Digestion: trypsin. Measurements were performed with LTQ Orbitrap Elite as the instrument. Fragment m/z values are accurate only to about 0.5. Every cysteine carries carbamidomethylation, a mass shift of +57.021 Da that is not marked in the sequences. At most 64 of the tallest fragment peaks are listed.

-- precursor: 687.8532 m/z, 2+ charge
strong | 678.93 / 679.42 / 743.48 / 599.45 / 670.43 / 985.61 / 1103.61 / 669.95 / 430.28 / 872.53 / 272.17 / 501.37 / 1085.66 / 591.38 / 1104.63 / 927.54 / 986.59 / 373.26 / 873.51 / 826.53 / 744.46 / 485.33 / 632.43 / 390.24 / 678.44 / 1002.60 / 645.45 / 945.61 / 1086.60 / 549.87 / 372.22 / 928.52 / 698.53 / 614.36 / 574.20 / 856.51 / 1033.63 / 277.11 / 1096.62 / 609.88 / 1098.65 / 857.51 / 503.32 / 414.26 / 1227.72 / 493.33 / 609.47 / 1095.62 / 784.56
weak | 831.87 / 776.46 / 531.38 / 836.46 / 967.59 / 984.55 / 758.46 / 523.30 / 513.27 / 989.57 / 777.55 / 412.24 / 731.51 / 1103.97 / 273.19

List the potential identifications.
{"EFILENQAGTPR": "near certain"}

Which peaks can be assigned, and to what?
y2 at 272.17, b2 at 277.11, b3-H2O or y7(2+) at 372.22, y3 at 373.26, b3 at 390.24, y4-H2O at 412.24, y4 at 430.28, b4-H2O at 485.33, y9(2+) at 493.33, y5 at 501.37, b4 at 503.32, y10(2+) at 549.87, b5-H2O at 614.36, b5 at 632.43, precursor-H2O(2+) at 678.93, y7 at 743.48, y7+i at 744.46, b7-H2O at 856.51, y8 at 872.53, y8+i at 873.51, b8-H2O at 927.54, b8 at 945.61, y9-H2O at 967.59, b9-H2O at 984.55, y9 at 985.61, y9+i at 986.59, b9 at 1002.60, b10-H2O at 1085.66, y10 at 1098.65, b10 at 1103.61, y11-H2O at 1227.72

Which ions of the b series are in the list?
b2, b3, b4, b5, b8, b9 and b10.